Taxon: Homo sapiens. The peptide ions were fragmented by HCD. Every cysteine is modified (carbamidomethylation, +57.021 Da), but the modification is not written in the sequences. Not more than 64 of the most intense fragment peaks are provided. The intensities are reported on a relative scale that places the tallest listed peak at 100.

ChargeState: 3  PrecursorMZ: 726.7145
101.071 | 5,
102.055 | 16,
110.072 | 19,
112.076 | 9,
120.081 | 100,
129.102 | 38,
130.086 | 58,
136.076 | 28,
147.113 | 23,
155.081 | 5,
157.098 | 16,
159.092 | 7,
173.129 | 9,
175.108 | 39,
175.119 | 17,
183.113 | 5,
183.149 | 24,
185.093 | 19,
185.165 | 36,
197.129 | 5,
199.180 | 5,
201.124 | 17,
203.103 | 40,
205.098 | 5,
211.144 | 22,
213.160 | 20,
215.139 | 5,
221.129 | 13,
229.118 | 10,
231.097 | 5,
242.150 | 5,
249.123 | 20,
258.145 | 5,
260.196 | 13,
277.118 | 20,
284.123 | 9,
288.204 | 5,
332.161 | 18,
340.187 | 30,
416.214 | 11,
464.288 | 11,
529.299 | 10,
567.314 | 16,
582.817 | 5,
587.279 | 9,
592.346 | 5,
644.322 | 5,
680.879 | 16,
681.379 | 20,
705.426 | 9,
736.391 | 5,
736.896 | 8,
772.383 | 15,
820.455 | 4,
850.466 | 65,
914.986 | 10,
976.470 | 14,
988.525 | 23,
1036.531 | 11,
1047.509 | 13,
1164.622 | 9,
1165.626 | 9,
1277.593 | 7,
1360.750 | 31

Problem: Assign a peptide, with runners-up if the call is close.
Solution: TTFEPLEPVKDTDIQGFLK
Posterior probability: 99%

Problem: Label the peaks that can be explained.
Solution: 101.071 -> immonium Q; 102.055 -> immonium E; 120.081 -> immonium F; 129.102 -> y1-18; 130.086 -> y1-17; 147.113 -> y1; 175.108 -> a2; 183.149 -> int PL-28; 185.093 -> b2-18; 197.129 -> int PV; 201.124 -> int DI-28; 203.103 -> b2; 205.098 -> int GF; 211.144 -> int PL; 221.129 -> int TF-28; 229.118 -> int DI; 242.150 -> int IQ; 249.123 -> int TF; 260.196 -> y2; 277.118 -> int FE; 332.161 -> b3-18; 340.187 -> int EPL; 464.288 -> y4; 582.817 -> y10^2+; 592.346 -> y5; 680.879 -> y12^2+; 681.379 -> y12^2+ 13C; 705.426 -> y6; 736.391 -> y13-18^2+; 736.896 -> y13-18^2+ 13C; 820.455 -> y7; 850.466 -> y15^2+; 914.986 -> y16^2+; 988.525 -> y17^2+; 1036.531 -> y9; 1164.622 -> y10; 1165.626 -> y10 13C; 1360.750 -> y12

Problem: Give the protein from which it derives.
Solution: Nuclear pore complex protein Nup93 (NUP93, Q8N1F7), residues 85 to 103.